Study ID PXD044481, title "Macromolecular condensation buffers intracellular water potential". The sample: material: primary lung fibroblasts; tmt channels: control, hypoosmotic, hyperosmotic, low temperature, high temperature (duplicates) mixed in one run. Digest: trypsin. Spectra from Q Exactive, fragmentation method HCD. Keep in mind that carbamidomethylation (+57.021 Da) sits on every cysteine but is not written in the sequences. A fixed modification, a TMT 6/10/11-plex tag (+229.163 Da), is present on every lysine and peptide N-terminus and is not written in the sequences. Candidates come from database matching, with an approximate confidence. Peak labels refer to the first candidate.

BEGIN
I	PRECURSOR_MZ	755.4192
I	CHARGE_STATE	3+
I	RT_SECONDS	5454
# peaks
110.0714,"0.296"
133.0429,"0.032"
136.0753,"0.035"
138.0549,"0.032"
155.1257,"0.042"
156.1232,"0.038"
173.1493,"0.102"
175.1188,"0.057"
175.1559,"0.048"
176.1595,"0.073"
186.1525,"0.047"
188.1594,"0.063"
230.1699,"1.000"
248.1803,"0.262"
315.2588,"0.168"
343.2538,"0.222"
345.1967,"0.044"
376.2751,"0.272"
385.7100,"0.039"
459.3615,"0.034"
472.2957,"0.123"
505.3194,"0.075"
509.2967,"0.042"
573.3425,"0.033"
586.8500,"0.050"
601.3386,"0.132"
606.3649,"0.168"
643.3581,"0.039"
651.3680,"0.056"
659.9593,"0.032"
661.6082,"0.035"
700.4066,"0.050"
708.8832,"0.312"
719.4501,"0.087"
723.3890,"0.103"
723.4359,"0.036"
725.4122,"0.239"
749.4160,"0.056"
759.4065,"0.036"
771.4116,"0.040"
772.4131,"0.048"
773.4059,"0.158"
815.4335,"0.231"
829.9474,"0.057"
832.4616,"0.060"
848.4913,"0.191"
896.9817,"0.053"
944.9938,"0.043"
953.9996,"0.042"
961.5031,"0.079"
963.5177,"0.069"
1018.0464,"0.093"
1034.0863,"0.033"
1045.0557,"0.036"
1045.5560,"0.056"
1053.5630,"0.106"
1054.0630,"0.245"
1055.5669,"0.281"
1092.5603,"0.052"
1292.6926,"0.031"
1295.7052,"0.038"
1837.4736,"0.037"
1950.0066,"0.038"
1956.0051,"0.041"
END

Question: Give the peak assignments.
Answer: 230.1699 = tag ion, 315.2588 = a1, 343.2538 = b1, 376.2751 = y1, 472.2957 = b2, 505.3194 = y2, 573.3425 = a3, 586.8500 = b6^2+, 601.3386 = b3, 606.3649 = y3, 651.3680 = b7^2+, 700.4066 = b4, 708.8832 = b8^2+, 719.4501 = y4, 725.4122 = y8^2+, 749.4160 = p-H2O^3+, 773.4059 = b9^2+, 815.4335 = b5, 829.9474 = b10^2+, 832.4616 = y10^2+, 848.4913 = y5, 896.9817 = y11^2+, 944.9938 = b12^2+, 961.5031 = y12^2+, 963.5177 = y6, 1092.5603 = y7

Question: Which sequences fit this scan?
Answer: IEEVDKEDEITEK (99%)

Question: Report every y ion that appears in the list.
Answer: y1, y2, y3, y4, y5, y6, y7, y8, y10, y11 and y12.